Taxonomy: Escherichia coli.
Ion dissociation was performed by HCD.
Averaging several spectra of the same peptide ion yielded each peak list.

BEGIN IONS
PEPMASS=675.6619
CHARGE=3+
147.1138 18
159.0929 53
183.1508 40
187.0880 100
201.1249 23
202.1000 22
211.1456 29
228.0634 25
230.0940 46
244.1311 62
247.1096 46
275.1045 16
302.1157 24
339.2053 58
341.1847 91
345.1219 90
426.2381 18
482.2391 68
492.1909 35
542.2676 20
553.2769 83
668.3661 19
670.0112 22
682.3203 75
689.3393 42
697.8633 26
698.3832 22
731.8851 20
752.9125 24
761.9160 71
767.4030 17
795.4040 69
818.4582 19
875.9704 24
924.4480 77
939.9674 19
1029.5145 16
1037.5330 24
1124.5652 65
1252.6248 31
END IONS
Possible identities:
1. (+43.01)-WDFAPLQSLELEAGYSR, 0.99
Modifications: carbamylation on the N-terminus | Bonds covered: 12 of 16 | Protein: Ferrienterobactin receptor (fepA, P05825) | Organism: Escherichia coli | Order not shown by the fragments: P5-L6, G14-R17
Identified fragments:
159.0929	immonium W
183.1508	int(PL-CO)
201.1249	int(SL)
202.1000	a1
211.1456	int(PL)
230.0940	b1
339.2053	int(PLQ)
345.1219	b2
426.2381	int(PLQS)
482.2391	y4
492.1909	b3
553.2769	y5
668.3661	int(PLQSLE)
682.3203	y6
731.8851	y13++
767.4030	y14++
795.4040	y7
924.4480	y8
1037.5330	y9
1124.5652	y10
1252.6248	y11